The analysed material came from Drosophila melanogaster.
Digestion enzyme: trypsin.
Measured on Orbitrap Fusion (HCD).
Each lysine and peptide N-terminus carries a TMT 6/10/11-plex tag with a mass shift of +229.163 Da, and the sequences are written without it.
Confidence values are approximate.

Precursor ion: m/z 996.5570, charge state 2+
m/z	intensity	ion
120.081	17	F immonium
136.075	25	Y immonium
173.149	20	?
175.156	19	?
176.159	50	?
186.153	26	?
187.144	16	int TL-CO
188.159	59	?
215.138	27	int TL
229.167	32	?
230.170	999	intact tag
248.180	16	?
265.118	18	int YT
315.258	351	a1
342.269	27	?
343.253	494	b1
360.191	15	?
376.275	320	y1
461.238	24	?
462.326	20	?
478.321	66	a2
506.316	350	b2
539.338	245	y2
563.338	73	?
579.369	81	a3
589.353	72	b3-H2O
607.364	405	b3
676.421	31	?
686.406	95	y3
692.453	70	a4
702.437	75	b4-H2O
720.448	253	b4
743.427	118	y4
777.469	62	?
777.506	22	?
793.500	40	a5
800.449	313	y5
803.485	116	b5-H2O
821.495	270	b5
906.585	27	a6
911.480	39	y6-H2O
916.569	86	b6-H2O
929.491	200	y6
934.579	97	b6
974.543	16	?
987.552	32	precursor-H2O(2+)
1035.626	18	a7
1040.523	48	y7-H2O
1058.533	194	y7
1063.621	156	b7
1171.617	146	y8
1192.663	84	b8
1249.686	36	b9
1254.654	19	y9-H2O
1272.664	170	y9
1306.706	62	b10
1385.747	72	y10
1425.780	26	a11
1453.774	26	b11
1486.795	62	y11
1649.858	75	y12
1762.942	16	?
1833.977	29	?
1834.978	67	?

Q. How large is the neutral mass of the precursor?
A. 1991.099 Da; that is (m/z − 1.00728) times 2.

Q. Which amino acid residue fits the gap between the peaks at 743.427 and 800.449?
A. Gap of 57.022 observed, consistent with residue mass 57.021 for glycine (G).

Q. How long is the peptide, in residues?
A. 13 residues.

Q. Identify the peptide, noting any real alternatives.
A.
  IYTLTLEEGGFYK	almost certain, 99%

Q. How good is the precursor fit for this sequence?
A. Calculation gives m/z 996.5583, hence an error of -1.3 ppm.

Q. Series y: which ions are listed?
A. y1, y2, y3, y4, y5, y6, y7, y8, y9, y10, y11 and y12.